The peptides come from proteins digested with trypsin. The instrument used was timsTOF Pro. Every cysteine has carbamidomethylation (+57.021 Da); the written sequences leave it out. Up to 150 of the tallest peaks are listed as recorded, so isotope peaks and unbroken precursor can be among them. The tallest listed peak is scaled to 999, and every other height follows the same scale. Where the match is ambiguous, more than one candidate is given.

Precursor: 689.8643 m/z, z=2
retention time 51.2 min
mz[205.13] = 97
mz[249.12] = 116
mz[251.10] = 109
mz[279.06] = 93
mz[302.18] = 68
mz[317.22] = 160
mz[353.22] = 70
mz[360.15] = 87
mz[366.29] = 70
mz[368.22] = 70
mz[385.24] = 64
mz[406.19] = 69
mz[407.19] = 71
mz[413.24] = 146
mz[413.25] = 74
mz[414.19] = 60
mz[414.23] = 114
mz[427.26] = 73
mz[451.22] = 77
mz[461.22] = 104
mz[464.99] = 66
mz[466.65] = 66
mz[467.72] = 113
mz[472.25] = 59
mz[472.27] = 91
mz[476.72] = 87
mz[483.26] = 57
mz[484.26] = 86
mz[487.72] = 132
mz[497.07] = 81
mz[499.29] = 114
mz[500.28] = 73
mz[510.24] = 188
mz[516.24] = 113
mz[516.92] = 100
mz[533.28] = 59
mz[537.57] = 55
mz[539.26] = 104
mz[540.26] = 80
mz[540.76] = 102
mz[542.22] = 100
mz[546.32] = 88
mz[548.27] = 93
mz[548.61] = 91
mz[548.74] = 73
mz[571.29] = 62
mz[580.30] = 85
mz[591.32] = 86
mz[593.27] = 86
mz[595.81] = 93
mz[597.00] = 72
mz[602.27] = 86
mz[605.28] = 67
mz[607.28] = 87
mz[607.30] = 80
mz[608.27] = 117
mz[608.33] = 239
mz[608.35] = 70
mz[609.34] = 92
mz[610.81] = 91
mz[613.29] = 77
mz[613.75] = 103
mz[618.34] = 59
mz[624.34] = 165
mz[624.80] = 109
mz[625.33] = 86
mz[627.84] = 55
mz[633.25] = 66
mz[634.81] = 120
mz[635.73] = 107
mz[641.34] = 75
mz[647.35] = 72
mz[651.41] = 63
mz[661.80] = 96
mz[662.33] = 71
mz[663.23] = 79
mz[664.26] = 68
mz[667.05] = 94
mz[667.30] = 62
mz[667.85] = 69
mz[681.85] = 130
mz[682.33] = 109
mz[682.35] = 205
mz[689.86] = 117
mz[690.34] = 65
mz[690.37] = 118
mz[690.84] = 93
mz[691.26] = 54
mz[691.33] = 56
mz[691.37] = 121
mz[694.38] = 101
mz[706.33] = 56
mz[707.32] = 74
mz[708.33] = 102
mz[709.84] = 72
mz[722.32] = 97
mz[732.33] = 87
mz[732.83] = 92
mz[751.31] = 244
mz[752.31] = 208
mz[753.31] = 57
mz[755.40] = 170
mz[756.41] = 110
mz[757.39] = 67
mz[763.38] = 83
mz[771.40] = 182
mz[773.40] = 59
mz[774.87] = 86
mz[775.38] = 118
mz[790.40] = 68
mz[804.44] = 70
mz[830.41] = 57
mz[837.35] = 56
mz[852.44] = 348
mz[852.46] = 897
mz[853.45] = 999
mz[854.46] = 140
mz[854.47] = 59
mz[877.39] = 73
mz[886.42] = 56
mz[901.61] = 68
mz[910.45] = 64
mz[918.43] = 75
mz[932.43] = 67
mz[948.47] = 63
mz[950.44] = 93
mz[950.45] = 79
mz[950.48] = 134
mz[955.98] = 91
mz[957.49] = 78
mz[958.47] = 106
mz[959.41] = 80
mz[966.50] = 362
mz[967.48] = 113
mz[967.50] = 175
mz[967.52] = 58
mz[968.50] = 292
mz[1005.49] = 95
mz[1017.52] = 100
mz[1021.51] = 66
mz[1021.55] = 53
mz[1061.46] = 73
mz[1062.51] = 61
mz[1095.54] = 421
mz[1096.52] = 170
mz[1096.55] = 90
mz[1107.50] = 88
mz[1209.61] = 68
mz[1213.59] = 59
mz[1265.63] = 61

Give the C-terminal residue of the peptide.
It is lysine (K).

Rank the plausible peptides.
* LGIENPFYQAVK (prob. 99%)

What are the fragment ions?
317.22 y3; 608.33 y5; 755.40 y6; 852.46 y7; 966.50 y8; 1095.54 y9; 548.27 y9²⁺; 413.24 b4; 771.40 b7; 1062.51 b9; 591.32 y5-NH3; 539.26 y9-H2O²⁺; 595.81 y10-H2O²⁺; 609.34 y5 M+1; 967.50 y8 M+1; 1096.55 y9 M+1

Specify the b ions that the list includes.
b4, b7 and b9.

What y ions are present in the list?
y3, y5, y6, y7, y8 and y9.

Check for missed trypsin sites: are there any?
None were missed.